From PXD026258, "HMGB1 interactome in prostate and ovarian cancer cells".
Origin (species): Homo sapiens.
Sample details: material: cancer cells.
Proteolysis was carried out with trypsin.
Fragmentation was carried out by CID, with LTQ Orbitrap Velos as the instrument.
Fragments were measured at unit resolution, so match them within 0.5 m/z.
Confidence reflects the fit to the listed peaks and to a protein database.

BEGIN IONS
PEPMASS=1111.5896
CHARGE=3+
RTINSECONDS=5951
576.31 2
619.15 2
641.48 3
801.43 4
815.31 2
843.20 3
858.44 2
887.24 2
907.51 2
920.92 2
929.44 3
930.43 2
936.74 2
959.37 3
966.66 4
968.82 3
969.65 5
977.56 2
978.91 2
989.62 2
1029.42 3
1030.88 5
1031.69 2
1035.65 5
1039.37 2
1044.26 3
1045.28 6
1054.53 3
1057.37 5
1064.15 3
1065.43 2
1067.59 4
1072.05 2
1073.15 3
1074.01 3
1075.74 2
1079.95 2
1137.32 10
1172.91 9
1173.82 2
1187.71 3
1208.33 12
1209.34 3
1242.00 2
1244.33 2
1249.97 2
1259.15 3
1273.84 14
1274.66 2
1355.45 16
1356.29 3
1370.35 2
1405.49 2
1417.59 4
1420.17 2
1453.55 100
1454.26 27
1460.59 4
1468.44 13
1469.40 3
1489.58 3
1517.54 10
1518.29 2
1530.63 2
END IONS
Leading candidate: ISVGAPVYMAAVIEYLAAEILELAGNAARDNK
ID confidence: good, 90%
Mods: none; Molecular formula: C149H242N38O46S; Calculated monoisotopic mass: 3331.7486 Da; Bonds covered: 8 of 31; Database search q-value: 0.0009; From protein: Core histone macro-H2A.2 (MACROH2A2, Q9P0M6); Residues: 41-72; Organism: Homo sapiens; Neutral mass: 3331.747 Da; Order taken from the database: I1-V3, G4-A5, P6-V7, V12-E22, L23-K32
Fragment annotation: 1029.42 y10; 1137.32 y21^2; 1172.91 y22^2 +A; 1208.33 y23^2 +A; 1273.84 y24^2 +M; 1355.45 y25^2 +Y; 1453.55 y27^2 +PV; 1517.54 y29^2 +GA; 989.62 b10